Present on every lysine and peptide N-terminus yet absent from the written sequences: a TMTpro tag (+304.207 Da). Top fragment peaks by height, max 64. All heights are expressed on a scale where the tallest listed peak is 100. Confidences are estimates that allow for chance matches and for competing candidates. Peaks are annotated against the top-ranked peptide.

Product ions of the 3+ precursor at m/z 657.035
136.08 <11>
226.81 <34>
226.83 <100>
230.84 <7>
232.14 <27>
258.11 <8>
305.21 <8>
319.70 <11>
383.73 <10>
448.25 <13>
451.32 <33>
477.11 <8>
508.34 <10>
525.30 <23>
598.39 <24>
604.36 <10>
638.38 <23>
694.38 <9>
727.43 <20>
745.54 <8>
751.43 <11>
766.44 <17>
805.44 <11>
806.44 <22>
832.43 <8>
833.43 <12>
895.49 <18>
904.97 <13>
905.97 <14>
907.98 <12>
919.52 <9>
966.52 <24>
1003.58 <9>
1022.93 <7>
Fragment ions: 451.32 is y1 +K, 598.39 is y2 +F, 727.43 is y3 +E, 1003.58 is y5 +YL, 525.30 is b2 +GY, 638.38 is b3 +L, 766.44 is b4 +Q, 895.49 is b5 +E, 966.52 is b6 +A, 136.08 is Y immonium
First choice: GYLQEAYLEFK [0.99]
PTMs: only the fixed ones; Theoretical neutral mass: 1968.0854 Da; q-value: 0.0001; Protein: Porin domain-containing protein (Bd3157, Q6MIJ8); Protein positions: 79-89; Organism: Bdellovibrio bacteriovorus; Precursor neutral mass: 1968.083 Da

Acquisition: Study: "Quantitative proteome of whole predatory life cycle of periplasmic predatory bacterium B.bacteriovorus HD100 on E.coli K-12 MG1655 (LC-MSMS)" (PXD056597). The sample material stems from Bdellovibrio bacteriovorus HD100. Sample conditions: strain: HD100 and K-12 MG1655; material: cell pellet; genotype: wild type; medium: Ca/HEPES buffer. Protein cleavage by trypsin. Acquisition was done on Orbitrap Fusion Lumos.